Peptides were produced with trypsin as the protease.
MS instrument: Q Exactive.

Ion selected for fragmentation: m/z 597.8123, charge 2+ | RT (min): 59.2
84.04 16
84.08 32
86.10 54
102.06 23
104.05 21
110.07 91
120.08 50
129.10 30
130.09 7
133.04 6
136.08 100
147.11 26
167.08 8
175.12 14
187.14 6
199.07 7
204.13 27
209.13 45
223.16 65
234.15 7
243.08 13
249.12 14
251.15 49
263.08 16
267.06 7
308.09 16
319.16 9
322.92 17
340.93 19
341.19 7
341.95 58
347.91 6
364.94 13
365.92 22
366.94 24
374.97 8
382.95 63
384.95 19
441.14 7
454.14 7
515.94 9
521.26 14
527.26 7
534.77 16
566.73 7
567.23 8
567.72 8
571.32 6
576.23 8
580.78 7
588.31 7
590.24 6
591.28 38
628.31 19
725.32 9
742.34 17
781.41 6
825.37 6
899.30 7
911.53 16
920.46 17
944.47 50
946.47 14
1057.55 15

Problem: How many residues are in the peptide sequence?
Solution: A total of 10 residues.

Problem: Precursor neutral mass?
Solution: With 1.00728 as the proton mass, (m/z − 1.00728) × 2 = 1193.610 Da.

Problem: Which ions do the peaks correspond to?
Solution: 147.11 = y1 +K, 234.15 = y2 +S, 521.26 = y5 +TGE, 781.41 = y7 +FI, 944.47 = y8 +Y, 1057.55 = y9 +I, 251.15 = b2 +HI, 129.10 = y1-H2O, 130.09 = y1-NH3, 223.16 = a2, 84.04 = imm(E-H2O), 84.08 = imm(K-NH3), 86.10 = imm(L/I), 102.06 = imm(E), 110.07 = imm(H), 120.08 = imm(F), 136.08 = imm(Y)

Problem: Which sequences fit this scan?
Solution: HIYFITGESK (very strong, 99%)

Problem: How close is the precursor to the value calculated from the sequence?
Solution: The calculated m/z comes out at 597.8113, for an error of +1.7 ppm.